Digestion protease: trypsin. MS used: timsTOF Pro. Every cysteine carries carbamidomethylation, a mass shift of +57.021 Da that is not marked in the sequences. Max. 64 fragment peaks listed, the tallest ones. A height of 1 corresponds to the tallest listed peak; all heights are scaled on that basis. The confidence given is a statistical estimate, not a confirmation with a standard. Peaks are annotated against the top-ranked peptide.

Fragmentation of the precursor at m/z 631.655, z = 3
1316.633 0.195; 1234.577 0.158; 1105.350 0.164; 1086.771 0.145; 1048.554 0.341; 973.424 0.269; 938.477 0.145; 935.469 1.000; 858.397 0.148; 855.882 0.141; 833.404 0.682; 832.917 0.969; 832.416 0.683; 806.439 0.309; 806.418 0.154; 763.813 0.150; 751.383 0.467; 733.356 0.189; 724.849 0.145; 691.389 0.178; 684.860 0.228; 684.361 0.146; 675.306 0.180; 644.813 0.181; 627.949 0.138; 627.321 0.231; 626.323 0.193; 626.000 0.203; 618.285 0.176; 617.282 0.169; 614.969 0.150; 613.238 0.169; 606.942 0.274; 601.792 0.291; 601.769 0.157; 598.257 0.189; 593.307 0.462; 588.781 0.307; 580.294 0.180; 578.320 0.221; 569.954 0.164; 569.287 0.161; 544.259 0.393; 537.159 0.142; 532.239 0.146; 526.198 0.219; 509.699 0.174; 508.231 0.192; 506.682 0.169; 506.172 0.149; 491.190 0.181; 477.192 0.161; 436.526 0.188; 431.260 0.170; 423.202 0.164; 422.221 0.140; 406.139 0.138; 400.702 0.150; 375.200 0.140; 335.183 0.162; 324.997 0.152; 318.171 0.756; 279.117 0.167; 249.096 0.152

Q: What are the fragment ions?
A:
318.171,y3
431.260,y4
578.320,y5
806.439,y7
935.469,y8
1048.554,y9
593.307,y10^2
832.416,y14^2
508.231,b4
423.202,b7^2
544.259,b9^2
601.792,b10^2
684.361,y12-18^2
684.860,y12-17^2
375.200,b3-18
832.917,y14^2 iso1

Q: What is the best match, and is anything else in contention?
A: TKYDSLHLEDLFIGNK
Conf.: secure

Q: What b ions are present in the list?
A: b4, b7, b9 and b10.